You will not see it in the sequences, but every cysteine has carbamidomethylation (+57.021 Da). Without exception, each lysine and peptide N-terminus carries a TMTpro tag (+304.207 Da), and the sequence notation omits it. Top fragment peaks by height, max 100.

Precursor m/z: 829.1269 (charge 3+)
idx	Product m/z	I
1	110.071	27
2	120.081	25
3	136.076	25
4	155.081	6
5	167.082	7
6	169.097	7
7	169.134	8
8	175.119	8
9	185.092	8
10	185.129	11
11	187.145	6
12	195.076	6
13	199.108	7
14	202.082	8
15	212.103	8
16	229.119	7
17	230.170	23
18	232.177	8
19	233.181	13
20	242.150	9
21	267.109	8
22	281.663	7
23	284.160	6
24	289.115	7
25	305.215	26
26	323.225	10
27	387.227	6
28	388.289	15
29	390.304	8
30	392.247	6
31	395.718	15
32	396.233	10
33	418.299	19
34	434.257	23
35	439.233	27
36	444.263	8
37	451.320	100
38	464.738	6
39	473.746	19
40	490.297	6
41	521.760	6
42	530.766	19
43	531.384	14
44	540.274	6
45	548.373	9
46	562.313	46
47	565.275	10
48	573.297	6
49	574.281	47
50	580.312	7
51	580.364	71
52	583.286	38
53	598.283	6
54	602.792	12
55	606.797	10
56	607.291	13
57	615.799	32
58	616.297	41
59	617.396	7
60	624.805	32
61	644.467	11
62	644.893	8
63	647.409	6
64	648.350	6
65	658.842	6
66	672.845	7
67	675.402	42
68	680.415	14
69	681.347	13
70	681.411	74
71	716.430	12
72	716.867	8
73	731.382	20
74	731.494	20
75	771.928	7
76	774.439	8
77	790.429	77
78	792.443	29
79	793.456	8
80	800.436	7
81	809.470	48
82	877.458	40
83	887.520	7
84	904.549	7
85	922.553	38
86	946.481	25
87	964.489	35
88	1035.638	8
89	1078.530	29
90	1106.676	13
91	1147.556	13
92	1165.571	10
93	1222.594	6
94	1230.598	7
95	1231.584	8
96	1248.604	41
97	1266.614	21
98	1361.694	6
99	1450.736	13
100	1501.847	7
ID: EQLDSSNSTIAILQTEK (confidence 99%)
Monoisotopic mass: 2484.3568 Da
Precursor mass error: +0.8 ppm
Share of listed intensity explained: 51%
From protein: General vesicular transport factor p115 (USO1, O60763)
Protein positions: 876-892
Species: Homo sapiens
Observed mass: 2484.359 Da
Peak identities:
451.320  y(1)
790.429  b(4)
681.411  y(3)
580.364  y(2)
809.470  y(4)
562.313  b(2)
675.402  b(3)
1248.604  b(9)-18
877.458  b(5)
922.553  y(5)
964.489  b(6)
1078.530  b(7)
792.443  y(4)-17
305.215  whole tag
946.481  b(6)-18
434.257  b(1)
1266.614  b(9)
1450.736  b(11)
1106.676  y(7)
1147.556  b(8)-18
185.129  internal-IA
396.233  y(4)-18^2
1165.571  b(8)
242.150  internal-QL
1035.638  y(6)
202.082  internal-SN
289.115  internal-SSN
904.549  y(5)-18
229.119  internal-LD
647.409  a(3)
1361.694  b(10)-18

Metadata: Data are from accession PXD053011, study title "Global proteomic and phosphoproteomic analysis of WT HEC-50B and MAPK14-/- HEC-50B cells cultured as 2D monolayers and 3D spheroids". The sample derives from Homo sapiens. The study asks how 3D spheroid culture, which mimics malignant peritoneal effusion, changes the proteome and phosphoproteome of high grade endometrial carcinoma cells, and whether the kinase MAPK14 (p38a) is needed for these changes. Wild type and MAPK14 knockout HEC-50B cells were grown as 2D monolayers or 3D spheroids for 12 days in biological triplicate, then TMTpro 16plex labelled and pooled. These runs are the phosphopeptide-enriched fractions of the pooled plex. Peptides were generated by digestion with trypsin. Acquisition details: instrument Orbitrap Exploris 480, fragmentation HCD.